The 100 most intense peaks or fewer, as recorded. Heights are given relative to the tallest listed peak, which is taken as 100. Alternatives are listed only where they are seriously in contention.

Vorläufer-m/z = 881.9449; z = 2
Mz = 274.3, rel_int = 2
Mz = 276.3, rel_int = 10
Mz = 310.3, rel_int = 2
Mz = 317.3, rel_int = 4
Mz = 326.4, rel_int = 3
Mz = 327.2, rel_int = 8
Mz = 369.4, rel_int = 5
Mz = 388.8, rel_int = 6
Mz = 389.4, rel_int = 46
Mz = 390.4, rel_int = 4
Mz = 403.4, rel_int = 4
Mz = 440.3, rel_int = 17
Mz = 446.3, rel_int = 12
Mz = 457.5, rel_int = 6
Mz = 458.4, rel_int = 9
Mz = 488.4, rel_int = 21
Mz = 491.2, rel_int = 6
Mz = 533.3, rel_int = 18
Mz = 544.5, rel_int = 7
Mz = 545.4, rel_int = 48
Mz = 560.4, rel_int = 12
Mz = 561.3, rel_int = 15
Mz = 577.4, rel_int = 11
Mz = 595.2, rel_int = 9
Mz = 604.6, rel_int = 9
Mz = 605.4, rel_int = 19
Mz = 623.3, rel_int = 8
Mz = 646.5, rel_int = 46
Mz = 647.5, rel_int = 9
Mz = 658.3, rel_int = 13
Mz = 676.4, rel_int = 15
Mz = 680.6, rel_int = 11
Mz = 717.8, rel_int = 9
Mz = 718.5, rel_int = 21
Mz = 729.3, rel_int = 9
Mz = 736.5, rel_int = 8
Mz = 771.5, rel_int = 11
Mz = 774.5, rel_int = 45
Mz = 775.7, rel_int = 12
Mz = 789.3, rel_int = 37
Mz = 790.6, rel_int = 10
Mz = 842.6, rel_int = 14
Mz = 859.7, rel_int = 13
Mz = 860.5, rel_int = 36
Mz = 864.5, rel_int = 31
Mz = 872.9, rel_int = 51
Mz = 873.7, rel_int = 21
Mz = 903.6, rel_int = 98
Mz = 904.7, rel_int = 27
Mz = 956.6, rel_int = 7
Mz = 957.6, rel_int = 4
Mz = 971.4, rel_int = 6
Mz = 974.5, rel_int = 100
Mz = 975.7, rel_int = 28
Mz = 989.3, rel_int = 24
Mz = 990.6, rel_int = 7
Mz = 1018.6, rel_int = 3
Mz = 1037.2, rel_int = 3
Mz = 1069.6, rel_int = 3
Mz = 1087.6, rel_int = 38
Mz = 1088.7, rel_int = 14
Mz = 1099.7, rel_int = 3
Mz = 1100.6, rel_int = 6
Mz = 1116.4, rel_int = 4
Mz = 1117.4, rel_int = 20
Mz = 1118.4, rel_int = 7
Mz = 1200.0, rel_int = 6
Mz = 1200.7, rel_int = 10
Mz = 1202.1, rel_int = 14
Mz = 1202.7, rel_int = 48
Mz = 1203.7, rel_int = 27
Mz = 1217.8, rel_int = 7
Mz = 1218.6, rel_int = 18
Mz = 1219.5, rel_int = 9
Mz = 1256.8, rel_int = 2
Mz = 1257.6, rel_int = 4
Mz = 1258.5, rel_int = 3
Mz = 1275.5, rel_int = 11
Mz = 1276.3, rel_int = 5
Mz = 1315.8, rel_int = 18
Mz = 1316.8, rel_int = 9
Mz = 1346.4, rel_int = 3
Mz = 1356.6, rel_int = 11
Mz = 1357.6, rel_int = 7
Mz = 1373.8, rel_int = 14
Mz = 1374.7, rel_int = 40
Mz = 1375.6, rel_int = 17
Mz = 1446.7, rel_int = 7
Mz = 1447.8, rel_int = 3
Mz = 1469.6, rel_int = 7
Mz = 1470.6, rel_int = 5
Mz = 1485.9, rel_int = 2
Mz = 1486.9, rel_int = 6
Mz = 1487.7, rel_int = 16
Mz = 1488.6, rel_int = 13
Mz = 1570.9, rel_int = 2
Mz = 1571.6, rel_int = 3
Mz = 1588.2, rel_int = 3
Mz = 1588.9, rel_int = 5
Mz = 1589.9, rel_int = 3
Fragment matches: 276.3 y(2); 389.4 y(3); 488.4 y(4); 545.4 y(5); 646.5 y(6); 774.5 y(7); 903.6 y(8); 974.5 y(9); 1087.6 y(10); 544.5 y(10)²⁺; 1202.7 y(11); 1315.8 y(12); 1446.7 y(13); 317.3 b(3); 561.3 b(5); 676.4 b(6); 789.3 b(7); 860.5 b(8); 1117.4 b(10); 1218.6 b(11); 1275.5 b(12); 1374.7 b(13); 1487.7 b(14); 956.6 y(9)-H2O; 1069.6 y(10)-H2O; 658.3 b(6)-H2O; 771.5 b(7)-H2O; 971.4 b(9)-H2O; 1099.7 b(10)-H2O; 1100.6 b(10)-NH3; 1257.6 b(12)-H2O; 1356.6 b(13)-H2O; 1570.9 b(15)-H2O; 533.3 a(5); 872.9 parent-H2O²⁺; 390.4 y(3)+i; 647.5 y(6)+i; 904.7 y(8)+i; 975.7 y(9)+i; 1088.7 y(10)+i; 1118.4 b(10)+i; 1203.7 y(11)+i; 1219.5 b(11)+i; 1258.5 b(12)-H2O+i; 1276.3 b(12)+i; 1316.8 y(12)+i; 1375.6 b(13)+i; 1447.8 y(13)+i; 1488.6 b(14)+i
Call: VGC(+57.02)MLDLAEQTGVITR
Estimated confidence: 99%
Mods: carbamidomethylation on C3
Formula: C73H127N21O25S2
Theoretical neutral mass: 1761.8753 Da
Error: -0.1 ppm
Source protein: Protein RecA (recA, P14582)
Observed mass: 1761.875 Da

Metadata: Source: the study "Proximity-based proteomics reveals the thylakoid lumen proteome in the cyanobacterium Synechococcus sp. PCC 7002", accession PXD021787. Species in the dataset: Synechococcus sp. and Picosynechococcus sp. PCC 7002. Experimental condition: strain: PCC 7002; material: cells; medium: A+ medium, 37 °C, continuous light; treatment: biotin-phenol 2.5 mM 30 min then H2O2 10 mM 1 min (APEX2 labelling); extract: streptavidin enrichment of biotinylated proteins, on-bead trypsin digest. Proteolytic enzyme: trypsin. The instrument used was Q Exactive HF-X. The fragment scans are low resolution (about ±0.5 m/z).